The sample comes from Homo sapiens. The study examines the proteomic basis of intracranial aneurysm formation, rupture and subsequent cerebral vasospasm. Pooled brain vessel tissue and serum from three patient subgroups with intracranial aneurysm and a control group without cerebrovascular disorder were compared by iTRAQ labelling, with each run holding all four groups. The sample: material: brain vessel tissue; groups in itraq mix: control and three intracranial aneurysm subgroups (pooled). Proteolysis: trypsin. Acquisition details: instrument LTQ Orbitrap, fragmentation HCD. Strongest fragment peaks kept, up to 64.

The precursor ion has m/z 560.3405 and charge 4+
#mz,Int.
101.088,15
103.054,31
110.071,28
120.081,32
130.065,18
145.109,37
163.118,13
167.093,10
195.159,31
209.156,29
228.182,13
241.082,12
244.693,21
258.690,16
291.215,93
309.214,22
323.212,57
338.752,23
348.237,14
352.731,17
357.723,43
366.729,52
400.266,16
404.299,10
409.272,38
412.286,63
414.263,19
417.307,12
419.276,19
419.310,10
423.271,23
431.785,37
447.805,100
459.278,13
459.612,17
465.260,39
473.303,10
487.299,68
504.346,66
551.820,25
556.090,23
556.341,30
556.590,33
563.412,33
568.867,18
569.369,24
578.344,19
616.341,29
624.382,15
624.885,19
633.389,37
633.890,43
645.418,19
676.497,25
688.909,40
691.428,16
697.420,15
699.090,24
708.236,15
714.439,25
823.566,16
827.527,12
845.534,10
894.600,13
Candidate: [iTRAQ4plex]-K[iTRAQ4plex]VESLQEEIAFLK[iTRAQ4plex]K[iTRAQ4plex]
Conf.: 0.99
Close rivals: none
Modified residues: an iTRAQ 4-plex tag on the N-terminus, an iTRAQ 4-plex tag on K1, an iTRAQ 4-plex tag on K13 and an iTRAQ 4-plex tag on K14
Elemental formula: C92[13C]12H176N22[15N]4O27
Theoretical neutral mass: 2237.3482 Da
Intensity explained: 70%
Cleavages seen: 13 of 13
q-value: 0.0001
Source protein: Vimentin (VIM, P08670)
Position in protein: 223-236
Precursor neutral mass: 2237.333 Da
Order not shown by the fragments: none
Assigned peaks: 120.081 = Imm-F, 145.109 = intact tag, 209.156 = b1^2, 258.690 = b2^2, 291.215 = y1, 323.212 = b3^2, 338.752 = y3^2, 357.723 = b4-H2O^2, 366.729 = b4^2, 412.286 = y4^2, 414.263 = b5-H2O^2, 417.307 = b1, 423.271 = b5^2, 447.805 = y5^2, 487.299 = b6^2, 504.346 = y6^2, 551.820 = b7^2, 556.090 = parent-NH3^4, 556.341 = parent-NH3^4+i, 556.590 = parent-NH3^4+2i, 563.412 = y2, 568.867 = y7^2, 569.369 = y7^2+i, 616.341 = b8^2, 624.382 = y8-H2O^2, 624.885 = y8-H2O^2+i, 633.389 = y8^2, 633.890 = y8^2+i, 645.418 = b3, 676.497 = y3, 688.909 = y9-NH3^2, 697.420 = y9^2, 714.439 = b4-H2O, 823.566 = y4, 827.527 = b5-H2O, 845.534 = b5, 894.600 = y5